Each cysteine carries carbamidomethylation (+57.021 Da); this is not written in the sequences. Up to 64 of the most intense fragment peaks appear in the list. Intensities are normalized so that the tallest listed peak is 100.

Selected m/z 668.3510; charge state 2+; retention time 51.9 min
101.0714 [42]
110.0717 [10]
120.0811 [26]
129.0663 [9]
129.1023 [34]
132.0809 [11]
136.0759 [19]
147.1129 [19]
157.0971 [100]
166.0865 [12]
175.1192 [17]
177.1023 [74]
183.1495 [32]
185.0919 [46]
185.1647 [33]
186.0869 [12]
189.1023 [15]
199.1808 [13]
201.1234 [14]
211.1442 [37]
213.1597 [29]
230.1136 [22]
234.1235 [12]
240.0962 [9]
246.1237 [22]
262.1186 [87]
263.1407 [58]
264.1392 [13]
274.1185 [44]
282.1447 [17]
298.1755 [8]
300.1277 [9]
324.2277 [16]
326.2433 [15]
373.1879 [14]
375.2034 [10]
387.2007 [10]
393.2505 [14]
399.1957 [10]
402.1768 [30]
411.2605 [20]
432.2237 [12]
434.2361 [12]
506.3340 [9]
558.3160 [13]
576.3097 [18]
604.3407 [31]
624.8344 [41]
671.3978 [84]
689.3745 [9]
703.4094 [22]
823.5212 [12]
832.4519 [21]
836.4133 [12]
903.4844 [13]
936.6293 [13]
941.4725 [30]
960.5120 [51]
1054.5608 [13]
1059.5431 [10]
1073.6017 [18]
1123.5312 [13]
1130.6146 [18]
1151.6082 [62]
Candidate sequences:
#1 SPPIGDLQAFYK (high)
PTMs: none
Formula: C63H94N14O18
Monoisotopic mass: 1334.6871 Da
Mass error: +0.3 ppm
Share of listed intensity explained: 30%
Backbone bonds with an ion: 5 of 11
Protein match: Probable arginine--tRNA ligase, cytoplasmic (PSYICH_LOCUS12745, A0A9P0D8P0)
Fragment ions:
157.0971  a(2)
1151.6082  y(10)
185.0919  b(2)
101.0714  immonium Q
624.8344  y(11)++
129.1023  y(1)-H2O
941.4725  y(8)
120.0811  immonium F
147.1129  y(1)
136.0759  immonium Y
576.3097  y(10)++
282.1447  b(3)
1054.5608  y(9)
434.2361  b(5)-H2O

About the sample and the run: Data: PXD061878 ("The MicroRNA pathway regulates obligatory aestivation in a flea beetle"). Taxonomy: Psylliodes chrysocephalus. Sample details: material: whole body, adult females (pool of 4). The protease here was trypsin. Fragment spectra were generated by HCD and measured on Q Exactive.